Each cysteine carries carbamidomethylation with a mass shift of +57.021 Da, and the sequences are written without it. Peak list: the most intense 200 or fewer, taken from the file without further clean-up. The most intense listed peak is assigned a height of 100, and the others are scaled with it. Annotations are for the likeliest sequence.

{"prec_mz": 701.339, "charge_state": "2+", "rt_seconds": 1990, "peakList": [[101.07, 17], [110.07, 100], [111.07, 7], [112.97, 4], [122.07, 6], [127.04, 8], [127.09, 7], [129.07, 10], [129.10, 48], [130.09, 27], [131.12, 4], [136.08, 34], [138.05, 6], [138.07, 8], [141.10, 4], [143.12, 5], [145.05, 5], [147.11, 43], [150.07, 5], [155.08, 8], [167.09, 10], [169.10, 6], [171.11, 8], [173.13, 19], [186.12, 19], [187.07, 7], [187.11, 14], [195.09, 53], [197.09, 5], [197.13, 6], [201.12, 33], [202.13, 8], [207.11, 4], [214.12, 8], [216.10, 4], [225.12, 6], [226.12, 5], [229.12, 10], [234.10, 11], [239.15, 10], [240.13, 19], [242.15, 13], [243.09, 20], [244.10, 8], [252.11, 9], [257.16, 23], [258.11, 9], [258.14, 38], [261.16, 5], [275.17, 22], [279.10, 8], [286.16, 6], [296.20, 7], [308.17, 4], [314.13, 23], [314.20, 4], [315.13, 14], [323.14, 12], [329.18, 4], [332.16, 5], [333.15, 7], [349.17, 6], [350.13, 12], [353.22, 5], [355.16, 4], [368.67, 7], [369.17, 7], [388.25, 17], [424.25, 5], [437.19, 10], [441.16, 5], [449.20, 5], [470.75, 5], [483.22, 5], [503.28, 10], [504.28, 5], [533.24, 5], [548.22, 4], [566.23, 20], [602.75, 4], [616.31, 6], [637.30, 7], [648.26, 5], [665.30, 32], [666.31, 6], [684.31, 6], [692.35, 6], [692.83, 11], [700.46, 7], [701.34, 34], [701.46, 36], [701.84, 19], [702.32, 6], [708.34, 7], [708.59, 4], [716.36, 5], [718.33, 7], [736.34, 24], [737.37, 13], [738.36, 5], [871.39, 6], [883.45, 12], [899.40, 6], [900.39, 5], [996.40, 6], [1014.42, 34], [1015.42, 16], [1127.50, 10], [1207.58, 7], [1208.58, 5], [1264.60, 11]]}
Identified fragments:
147.11: y1
275.17: y2
388.25: y3
503.28: y4
1207.58: y11
1264.60: y12
195.09: b2
252.11: b3
323.14: b4
437.19: b5
566.23: b6
665.30: b7
333.15: b7²⁺
736.34: b8
368.67: b8²⁺
899.40: b9
1014.42: b10
1127.50: b11
129.10: y1-H2O
130.09: y1-NH3
257.16: y2-H2O
258.14: y2-NH3
234.10: b3-H2O
548.22: b6-H2O
718.33: b8-H2O
996.40: b10-H2O
167.09: a2
637.30: a7
708.34: a8
692.83: prec-NH3²⁺
701.34: prec²⁺
129.07: int. GA
143.12: int. VA-CO
171.11: int. VA
201.12: int. EV-CO
229.12: int. EV
242.15: int. IQ
279.10: int. YD
350.13: int. AYD
449.20: int. VAYD
101.07: imm(Q)
110.07: imm(H)
136.08: imm(Y)
111.07: imm(H) 13C
202.13: int. EV-CO 13C
504.28: y4 13C
701.84: prec²⁺ 13C
1208.58: y11 13C
Matches: {"HGGANEVAYDIQK": "very strong"}
Modified residues: none
Molecular formula: C60H92N18O21
Share of listed intensity explained: 63%
Bond coverage: 12 of 12
Order not fixed by the main ion series: none

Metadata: The proteins had been digested by trypsin. MS2 spectra: HCD, acquired on Q Exactive.